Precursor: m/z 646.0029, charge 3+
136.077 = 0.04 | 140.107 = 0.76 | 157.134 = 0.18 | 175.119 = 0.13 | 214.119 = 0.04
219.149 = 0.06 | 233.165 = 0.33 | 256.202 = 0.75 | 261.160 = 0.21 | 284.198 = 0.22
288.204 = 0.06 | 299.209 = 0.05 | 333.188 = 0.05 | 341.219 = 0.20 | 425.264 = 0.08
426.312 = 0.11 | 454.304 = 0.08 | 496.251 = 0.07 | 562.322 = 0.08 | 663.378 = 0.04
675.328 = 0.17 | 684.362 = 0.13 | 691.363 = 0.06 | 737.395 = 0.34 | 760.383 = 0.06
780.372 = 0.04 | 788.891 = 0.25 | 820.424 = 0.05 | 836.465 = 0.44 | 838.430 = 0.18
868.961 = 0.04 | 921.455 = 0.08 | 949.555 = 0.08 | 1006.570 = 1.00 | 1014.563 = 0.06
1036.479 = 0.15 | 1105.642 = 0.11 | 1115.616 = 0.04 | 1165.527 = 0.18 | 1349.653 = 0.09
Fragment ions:
  175.119 y_1 +R
  288.204 y_2 +L
  425.264 y_3 +H
  562.322 y_4 +H
  691.363 y_5 +E
  921.455 y_7 +TE
  1036.479 y_8 +D
  1165.527 y_9 +E
  1349.653 y_10 +K[Propionyl]
  675.328 y_10^2
  760.383 y_12^2 +GI
  788.891 y_13^2 +G
  838.430 y_14^2 +V
  261.160 b_2 +IF
  780.372 y_13-17^2
  233.165 a_2
  214.119 internal VGG
Proposed sequence: IFVGGIK[Propionyl]EDTEEHHLR, 0.45; else LFVGGIK[Propionyl]EDTEEHHLR, 0.45
The I/L forms fit the peaks equally well.
Measured neutral mass: 1934.987 Da

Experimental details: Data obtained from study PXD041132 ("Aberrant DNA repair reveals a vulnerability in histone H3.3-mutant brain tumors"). organism=Homo sapiens. Proteins were cut into peptides with trypsin. Mass spectrometer Q Exactive HF, fragmentation HCD.